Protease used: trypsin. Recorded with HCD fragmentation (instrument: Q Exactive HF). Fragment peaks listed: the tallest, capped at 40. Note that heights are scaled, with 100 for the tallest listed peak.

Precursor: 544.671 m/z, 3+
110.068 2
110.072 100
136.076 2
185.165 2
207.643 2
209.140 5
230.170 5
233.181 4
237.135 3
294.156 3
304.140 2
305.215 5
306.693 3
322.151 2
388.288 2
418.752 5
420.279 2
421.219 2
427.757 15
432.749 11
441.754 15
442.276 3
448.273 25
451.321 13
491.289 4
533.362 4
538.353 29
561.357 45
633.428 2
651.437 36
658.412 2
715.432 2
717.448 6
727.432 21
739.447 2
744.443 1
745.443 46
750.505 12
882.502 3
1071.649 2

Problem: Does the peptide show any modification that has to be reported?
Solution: Yes - a TMTpro tag on the N-terminus, methylation on E1 and a TMTpro tag on K9.

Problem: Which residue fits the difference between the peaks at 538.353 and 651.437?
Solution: The spacing comes out at 113.084. That corresponds to leucine or isoleucine (L/I), residue mass 113.084.

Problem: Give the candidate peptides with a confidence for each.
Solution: (+304.21)-E(+14.02)IPSHVLSK(+304.21)
Estimated confidence: fairly confident
Close rivals: none in contention

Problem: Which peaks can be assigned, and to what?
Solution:
mz,ion
110.072,imm H
209.140,int(HV-CO)
237.135,int(HV)
304.140,int(PSH-H2O)
305.215,whole tag
322.151,int(PSH)
420.279,a1
421.219,int(PSHV)
432.749,b5-H2O++
441.754,b5++
448.273,b1
451.321,y1
491.289,b6++
533.362,a2
538.353,y2
561.357,b2
633.428,y3-H2O
651.437,y3
658.412,b3
717.448,a4
727.432,b4-H2O
745.443,b4
750.505,y4
882.502,b5
1071.649,y7

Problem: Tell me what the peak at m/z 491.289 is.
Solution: It is b6++ at m/z 491.289: the first 6 residues (EIPSHV), charge 2+.

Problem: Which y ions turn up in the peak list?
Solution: y1, y2, y3, y4 and y7.

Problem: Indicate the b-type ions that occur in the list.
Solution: b1, b2, b3, b4, b5 and b6.